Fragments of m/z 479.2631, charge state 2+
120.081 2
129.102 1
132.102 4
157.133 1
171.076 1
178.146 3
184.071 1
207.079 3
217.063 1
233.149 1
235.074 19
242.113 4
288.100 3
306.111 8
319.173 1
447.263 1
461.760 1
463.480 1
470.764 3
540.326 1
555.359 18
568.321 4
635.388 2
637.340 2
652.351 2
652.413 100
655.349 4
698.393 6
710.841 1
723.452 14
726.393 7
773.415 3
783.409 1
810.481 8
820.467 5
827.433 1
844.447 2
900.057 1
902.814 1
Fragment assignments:
- y1, 132.10
- y5, 555.36
- y6, 652.41
- y7, 723.45
- y8, 810.48
- b2, 235.07
- b3, 306.11
- y6-NH3, 635.39
- b2-CH4SO, 171.08
- b2-H2O, 217.06
- b3-CH4SO, 242.11
- b3-H2O, 288.10
- a2, 207.08
- parent-CH4SO²⁺, 447.26
Best candidate: M(+15.99)SAPPVRAL 0.99
Chemical formula: C41H72N12O12S
Theoretical neutral mass: 956.5113 Da
Backbone bonds with an ion: 5 of 8
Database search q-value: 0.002
From protein: Retrotransposon Gag-like protein 9 (RTL9, Q8NET4)
Species: Homo sapiens
Neutral mass: 956.512 Da

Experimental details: Taxonomy: Homo sapiens. Conditions of this sample: strain: CD4.221 HLA-C*03:03 transfectant; material: B cell line cells; treatment: HIV-1 NL4-3 infection; extract: HLA class I-bound peptides (W6/32 immunoprecipitation). The workflow contained no protease digestion step. The instrument was Orbitrap Fusion Lumos.